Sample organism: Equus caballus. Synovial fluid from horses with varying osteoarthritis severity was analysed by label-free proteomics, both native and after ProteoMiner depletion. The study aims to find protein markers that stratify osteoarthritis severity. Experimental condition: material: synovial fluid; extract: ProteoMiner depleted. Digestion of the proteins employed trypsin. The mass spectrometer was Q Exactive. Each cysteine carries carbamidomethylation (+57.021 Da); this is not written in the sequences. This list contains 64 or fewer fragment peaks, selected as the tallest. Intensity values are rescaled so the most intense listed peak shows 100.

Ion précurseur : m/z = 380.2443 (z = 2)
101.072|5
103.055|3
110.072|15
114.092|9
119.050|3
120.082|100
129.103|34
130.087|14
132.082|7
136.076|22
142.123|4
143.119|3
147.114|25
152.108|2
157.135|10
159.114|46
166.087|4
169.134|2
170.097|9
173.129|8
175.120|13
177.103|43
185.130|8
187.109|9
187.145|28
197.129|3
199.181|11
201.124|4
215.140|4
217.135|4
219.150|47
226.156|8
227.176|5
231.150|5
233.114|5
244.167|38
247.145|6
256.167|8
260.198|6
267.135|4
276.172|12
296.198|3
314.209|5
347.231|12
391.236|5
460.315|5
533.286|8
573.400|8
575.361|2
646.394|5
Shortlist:
1. IAALFPK	99%
Formula: C38H62N8O8
Precursor error: +6.6 ppm
Matched intensity: 40%
Backbone bonds with an ion: 6 of 6
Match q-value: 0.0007
Species: Equus caballus
Order not fixed by the main ion series: none
Marked peaks:
120.082 immonium F
129.103 y(1)-H2O+
130.087 y(1)-NH3+
147.114 y(1)+
157.135 a(2)+
185.130 b(2)+
226.156 y(2)-H2O+
244.167 y(2)+
256.167 b(3)+
391.236 y(3)+
575.361 y(5)+
646.394 y(6)+